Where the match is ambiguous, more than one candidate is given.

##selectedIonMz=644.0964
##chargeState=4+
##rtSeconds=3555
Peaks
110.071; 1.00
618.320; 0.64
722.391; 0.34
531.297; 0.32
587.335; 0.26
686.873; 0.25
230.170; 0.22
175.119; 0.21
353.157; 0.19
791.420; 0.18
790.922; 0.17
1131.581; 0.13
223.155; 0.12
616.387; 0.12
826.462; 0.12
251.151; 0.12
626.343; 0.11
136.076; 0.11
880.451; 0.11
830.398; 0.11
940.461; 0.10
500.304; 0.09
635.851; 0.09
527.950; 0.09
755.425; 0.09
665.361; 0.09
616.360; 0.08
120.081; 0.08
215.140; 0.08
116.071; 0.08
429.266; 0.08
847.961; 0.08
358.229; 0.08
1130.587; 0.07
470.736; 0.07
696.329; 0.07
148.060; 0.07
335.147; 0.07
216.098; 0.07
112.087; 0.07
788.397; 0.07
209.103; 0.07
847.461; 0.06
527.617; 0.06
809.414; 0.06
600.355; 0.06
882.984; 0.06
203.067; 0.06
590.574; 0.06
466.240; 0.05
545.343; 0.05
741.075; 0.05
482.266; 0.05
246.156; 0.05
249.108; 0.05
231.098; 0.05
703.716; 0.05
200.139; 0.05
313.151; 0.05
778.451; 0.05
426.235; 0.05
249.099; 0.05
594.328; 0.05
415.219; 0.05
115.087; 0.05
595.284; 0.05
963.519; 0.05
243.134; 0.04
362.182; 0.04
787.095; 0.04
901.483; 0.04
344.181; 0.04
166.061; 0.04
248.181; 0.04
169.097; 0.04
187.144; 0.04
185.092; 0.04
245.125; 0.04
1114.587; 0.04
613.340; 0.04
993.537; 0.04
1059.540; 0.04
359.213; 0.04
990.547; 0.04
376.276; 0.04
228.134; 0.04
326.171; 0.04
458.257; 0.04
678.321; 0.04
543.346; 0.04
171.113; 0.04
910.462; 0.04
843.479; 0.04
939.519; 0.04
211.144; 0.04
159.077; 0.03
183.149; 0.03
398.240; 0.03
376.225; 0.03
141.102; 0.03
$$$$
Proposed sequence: SQHLETLALHAGQK[+229.1629]PDPTTGSR
Estimated confidence: near certain
Elemental formula: C107[13C]4H182N33[15N]O36
Mass error: +0.2 ppm
Intensity explained: 58%
Cleavages seen: 14 of 21
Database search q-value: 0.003
Source protein: O-acetylhomoserine/O-acetylserine sulfhydrylase (Synpcc7942_0370, Q31RB7)
Position in protein: 2-23
Neutral mass: 2572.356 Da
Ion assignments:
mz,ion
175.119,y1
618.320,y6
830.398,y8
594.328,y9^2+
686.873,y11^2+
458.257,y11^3+
722.391,y12^2+
790.922,y13^2+
527.617,y13^3+
847.461,y14^2+
882.984,y15^2+
939.519,y16^2+
741.075,y19^3+
216.098,b2
353.157,b3
466.240,b4
595.284,b5
696.329,b6
809.414,b7
880.451,b8
993.537,b9
1130.587,b10
245.125,y2-17
335.147,b3-18
678.321,b6-18
159.077,int. TG
187.144,int. TL-28
209.103,int. HA
215.140,int. TL
223.155,int. HL-28
231.098,int. ET
243.134,int. LE
251.151,int. HL
326.171,int. LET-18
344.181,int. LET
415.219,int. ETLA
543.346,int. GQK[+229.1629]
110.071,immonium H
112.087,immonium R-17
230.170,intact tag
527.950,y13^3+ 13C
791.420,y13^2+ 13C
847.961,y14^2+ 13C

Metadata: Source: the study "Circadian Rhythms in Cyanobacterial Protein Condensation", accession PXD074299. Taxon: Synechococcus elongatus PCC 7942 = FACHB-805. The sample: strain: PCC 7942; time: dawn; extract: insoluble pellet fraction. Digestion protease: trypsin. Which instrument and fragmentation? Orbitrap Fusion Lumos and HCD.